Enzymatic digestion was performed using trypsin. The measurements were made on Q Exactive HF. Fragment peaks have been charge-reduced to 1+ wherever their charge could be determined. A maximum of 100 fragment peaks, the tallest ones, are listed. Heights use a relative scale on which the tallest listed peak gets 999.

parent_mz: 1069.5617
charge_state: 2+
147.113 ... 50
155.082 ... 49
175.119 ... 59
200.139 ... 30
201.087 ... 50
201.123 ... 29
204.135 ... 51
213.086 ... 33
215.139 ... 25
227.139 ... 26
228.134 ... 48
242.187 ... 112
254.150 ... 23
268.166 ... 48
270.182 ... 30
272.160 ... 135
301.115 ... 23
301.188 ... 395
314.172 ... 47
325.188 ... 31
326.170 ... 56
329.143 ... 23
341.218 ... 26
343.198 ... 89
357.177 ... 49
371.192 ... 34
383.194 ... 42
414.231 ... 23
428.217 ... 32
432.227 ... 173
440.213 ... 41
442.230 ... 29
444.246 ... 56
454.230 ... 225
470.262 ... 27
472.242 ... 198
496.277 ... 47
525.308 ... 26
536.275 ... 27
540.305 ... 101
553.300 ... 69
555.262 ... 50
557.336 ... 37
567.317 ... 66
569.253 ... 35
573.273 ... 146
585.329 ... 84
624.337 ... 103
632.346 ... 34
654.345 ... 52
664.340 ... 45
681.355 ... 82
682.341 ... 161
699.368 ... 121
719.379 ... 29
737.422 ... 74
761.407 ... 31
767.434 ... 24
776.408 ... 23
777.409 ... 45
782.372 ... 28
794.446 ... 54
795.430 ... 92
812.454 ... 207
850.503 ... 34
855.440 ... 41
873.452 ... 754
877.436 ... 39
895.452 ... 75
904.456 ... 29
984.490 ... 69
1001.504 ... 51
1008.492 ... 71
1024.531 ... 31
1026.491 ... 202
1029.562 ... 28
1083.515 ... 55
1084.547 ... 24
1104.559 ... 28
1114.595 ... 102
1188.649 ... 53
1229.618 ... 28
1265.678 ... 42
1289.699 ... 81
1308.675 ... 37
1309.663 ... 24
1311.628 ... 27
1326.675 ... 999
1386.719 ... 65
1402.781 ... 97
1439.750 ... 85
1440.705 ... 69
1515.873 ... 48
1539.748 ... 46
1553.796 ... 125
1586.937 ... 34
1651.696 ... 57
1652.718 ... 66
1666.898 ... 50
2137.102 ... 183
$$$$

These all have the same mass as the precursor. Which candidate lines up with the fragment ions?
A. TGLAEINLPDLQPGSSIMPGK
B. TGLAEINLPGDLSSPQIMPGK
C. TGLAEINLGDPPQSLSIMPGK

Result: A, TGLAEINLPDLQPGSSIMPGK. Looking at matched b and y ions, we get 24 for A, 16 for B and 17 for C.

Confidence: 0.99
Assigned peaks: 147.113 (y(1)), 155.082 (PG internal), 200.139 (IN-CO internal), 201.087 (AE internal), 201.123 (SI internal), 204.135 (y(2)), 213.086 (PD internal), 228.134 (IN internal), 254.150 (b(3)-H2O), 272.160 (b(3)), 301.188 (y(3)), 314.172 (LAE internal), 325.188 (b(4)-H2O), 326.170 (LPD internal), 341.218 (INL internal), 343.198 (b(4)), 357.177 (EIN internal), 371.192 (GLAE internal), 428.217 (AEIN internal), 432.227 (y(4)), 440.213 (NLPD internal), 442.230 (PGSSI internal), 444.246 (a(5)), 454.230 (b(5)-H2O), 470.262 (EINL internal), 472.242 (b(5)), 567.317 (b(6)-H2O), 573.273 (PGSSIM internal), 585.329 (b(6)), 632.346 (y(6)), 681.355 (b(7)-H2O), 682.341 (b(7)-NH3), 699.368 (b(7)), 719.379 (y(7)), 776.408 (y(8)), 777.409 (y(15)²⁺), 794.446 (b(8)-H2O), 795.430 (b(8)-NH3), 812.454 (b(8)), 855.440 (y(9)-H2O), 873.452 (y(9)), 984.490 (y(10)-NH3), 1001.504 (y(10)), 1024.531 (b(10)), 1114.595 (y(11)), 1229.618 (y(12)), 1265.678 (b(12)), 1308.675 (y(13)-H2O), 1309.663 (y(13)-NH3), 1326.675 (y(13)), 1439.750 (y(14)), 1553.796 (y(15)), 1666.898 (y(16))